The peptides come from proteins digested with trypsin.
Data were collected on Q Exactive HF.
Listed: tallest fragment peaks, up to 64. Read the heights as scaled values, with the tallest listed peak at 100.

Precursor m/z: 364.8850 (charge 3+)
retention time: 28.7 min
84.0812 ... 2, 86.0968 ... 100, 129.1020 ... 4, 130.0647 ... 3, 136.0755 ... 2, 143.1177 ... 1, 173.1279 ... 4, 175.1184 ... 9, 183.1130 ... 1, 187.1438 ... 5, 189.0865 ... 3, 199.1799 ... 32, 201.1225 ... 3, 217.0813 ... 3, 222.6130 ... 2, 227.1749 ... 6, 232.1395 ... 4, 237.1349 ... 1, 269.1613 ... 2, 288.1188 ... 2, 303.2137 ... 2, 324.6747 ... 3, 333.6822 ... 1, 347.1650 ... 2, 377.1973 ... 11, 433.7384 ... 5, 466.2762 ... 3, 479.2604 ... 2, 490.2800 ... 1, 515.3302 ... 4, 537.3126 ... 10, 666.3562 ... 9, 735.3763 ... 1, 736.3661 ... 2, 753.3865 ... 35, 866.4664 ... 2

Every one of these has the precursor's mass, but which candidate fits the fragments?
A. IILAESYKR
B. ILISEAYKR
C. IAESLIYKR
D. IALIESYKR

The peptide is ILISEAYKR (B). Matched ions (b and y): 9 for A, 13 for B, 4 for C and 4 for D.

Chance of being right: 0.99
Identified fragments:
Imm-K-17 84.08
Imm-L/I 86.10
Imm-Y 136.08
internal IS-28 173.13
y1 175.12
internal IS-18 183.11
internal SE-28 189.09
a2 199.18
internal IS 201.12
internal SE 217.08
b2 227.17
y4^2+ 269.16
internal SEA 288.12
y2 303.21
y5-18^2+ 324.67
y5^2+ 333.68
y6^2+ 377.20
y7^2+ 433.74
y3 466.28
y8^2+ 490.28
y4 537.31
y5 666.36
y6-18 735.38
y6-17 736.37
y6 753.39
y7 866.47